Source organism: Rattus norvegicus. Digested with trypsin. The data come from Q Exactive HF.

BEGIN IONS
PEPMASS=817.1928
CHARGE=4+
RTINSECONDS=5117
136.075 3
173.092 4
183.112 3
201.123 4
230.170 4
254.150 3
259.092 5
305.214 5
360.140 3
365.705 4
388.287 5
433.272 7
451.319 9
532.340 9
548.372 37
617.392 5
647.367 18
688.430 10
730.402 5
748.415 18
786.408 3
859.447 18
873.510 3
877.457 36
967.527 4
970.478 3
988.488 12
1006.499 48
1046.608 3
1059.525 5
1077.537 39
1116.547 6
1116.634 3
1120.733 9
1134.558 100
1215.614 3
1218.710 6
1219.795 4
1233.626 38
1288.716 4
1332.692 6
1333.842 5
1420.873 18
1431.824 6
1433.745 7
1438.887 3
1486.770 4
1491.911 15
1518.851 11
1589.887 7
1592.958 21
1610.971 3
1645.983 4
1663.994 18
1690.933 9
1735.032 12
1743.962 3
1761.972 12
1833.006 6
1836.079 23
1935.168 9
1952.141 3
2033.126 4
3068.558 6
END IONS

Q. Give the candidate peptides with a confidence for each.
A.
1. (tmtpro)-QVDTEEAGVVTAATASNVK(tmtpro)AS(ph)PK(tmtpro) [confident, 99%]

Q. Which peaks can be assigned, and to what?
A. 451.32 -> y1 +K(tmtpro) | 548.37 -> y2 +P | 786.41 -> y4 +AS(ph) | 1218.71 -> y5 +K(tmtpro) | 1431.82 -> y7 +NV | 1518.85 -> y8 +S | 1589.89 -> y9 +A | 1690.93 -> y10 +T | 1761.97 -> y11 +A | 1833.01 -> y12 +A | 967.53 -> y13²⁺ +T | 2033.13 -> y14 +V | 433.27 -> b1 +(tmtpro)-Q | 532.34 -> b2 +V | 647.37 -> b3 +D | 748.42 -> b4 +T | 877.46 -> b5 +E | 1006.50 -> b6 +E | 1077.54 -> b7 +A | 1134.56 -> b8 +G | 1233.63 -> b9 +V | 1332.69 -> b10 +V | 1433.75 -> b11 +T | 617.39 -> y3-H3PO4 | 688.43 -> y4-H3PO4 | 1120.73 -> y5-H3PO4 | 1219.80 -> y6-H3PO4 | 1333.84 -> y7-H3PO4 | 1420.87 -> y8-H3PO4 | 1491.91 -> y9-H3PO4 | 1592.96 -> y10-H3PO4 | 1663.99 -> y11-H3PO4 | 1743.96 -> y11-H2O | 1735.03 -> y12-H3PO4 | 1836.08 -> y13-H3PO4 | 859.45 -> b5-H2O | 988.49 -> b6-H2O | 1059.53 -> b7-H2O | 1116.55 -> b8-H2O | 1215.61 -> b9-H2O | 1486.77 -> b12-H2O | 173.09 -> int(TA) | 183.11 -> int(VT-H2O) | 201.12 -> int(VT) | 259.09 -> int(EE) | 360.14 -> int(TEE) | 305.21 -> whole tag

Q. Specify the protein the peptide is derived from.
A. PC4 and SFRS1-interacting protein (Psip1, Q812D1), residues 156 to 178.